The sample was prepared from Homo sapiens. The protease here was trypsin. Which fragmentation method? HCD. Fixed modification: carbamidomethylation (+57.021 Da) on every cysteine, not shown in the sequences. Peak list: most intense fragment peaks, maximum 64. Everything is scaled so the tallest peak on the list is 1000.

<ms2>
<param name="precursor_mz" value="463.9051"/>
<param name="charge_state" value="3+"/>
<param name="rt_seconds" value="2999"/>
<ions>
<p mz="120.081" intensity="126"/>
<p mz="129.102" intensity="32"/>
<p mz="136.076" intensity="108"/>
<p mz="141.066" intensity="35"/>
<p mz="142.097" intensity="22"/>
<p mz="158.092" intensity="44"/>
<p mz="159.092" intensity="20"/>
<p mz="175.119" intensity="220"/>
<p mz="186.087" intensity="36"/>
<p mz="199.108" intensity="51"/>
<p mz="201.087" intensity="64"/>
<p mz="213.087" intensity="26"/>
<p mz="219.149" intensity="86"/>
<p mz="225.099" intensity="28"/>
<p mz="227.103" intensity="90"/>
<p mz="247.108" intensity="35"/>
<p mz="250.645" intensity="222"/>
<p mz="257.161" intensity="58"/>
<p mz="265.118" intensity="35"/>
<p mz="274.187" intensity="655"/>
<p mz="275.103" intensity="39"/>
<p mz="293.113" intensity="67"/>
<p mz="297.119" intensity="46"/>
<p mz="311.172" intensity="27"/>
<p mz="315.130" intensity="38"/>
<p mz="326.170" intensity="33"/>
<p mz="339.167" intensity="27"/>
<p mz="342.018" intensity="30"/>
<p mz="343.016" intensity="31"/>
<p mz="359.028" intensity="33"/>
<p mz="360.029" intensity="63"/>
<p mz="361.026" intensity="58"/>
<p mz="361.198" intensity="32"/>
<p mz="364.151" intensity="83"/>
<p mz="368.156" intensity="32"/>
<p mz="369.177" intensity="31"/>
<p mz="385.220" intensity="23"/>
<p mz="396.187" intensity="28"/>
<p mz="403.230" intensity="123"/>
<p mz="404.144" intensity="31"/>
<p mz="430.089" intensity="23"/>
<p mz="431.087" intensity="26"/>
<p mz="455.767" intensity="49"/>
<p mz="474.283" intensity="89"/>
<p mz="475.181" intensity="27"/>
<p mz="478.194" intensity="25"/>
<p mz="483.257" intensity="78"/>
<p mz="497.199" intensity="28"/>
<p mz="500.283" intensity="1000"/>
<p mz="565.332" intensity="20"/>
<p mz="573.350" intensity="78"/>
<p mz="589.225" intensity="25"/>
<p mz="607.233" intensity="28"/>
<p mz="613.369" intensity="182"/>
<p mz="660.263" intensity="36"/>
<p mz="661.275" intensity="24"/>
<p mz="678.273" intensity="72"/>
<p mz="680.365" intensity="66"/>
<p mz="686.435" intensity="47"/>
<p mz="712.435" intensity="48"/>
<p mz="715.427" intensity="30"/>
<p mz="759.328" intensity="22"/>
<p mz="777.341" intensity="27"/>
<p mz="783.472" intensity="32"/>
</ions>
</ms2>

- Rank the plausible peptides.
  GGAEYQ[+0.9840]AVLPEVR (high)

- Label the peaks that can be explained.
  175.12: y1
274.19: y2
403.23: y3
500.28: y4
250.65: y4^2
613.37: y5
712.44: y6
783.47: y7
186.09: b3
315.13: b4
478.19: b5
607.23: b6
678.27: b7
777.34: b8
257.16: y2-NH3
385.22: y3-H2O
483.26: y4-NH3
297.12: b4-H2O
589.23: b6-H2O
660.26: b7-H2O
759.33: b8-H2O
158.09: a3
199.11: internal-PE-CO
201.09: internal-AE
227.10: internal-PE
265.12: internal-EY-CO
275.10: internal-EY-H2O
293.11: internal-EY
326.17: internal-PEV
364.15: internal-AEY
136.08: immonium Y

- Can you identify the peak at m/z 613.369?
  That peak, m/z 613.369, is y5: the last 5 residues (LPEVR), charge 1+.

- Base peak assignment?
  m/z 500.283 is due to y4, that is, the last 4 residues (PEVR), charge 1+.

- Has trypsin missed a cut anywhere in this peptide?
  No missed cleavages.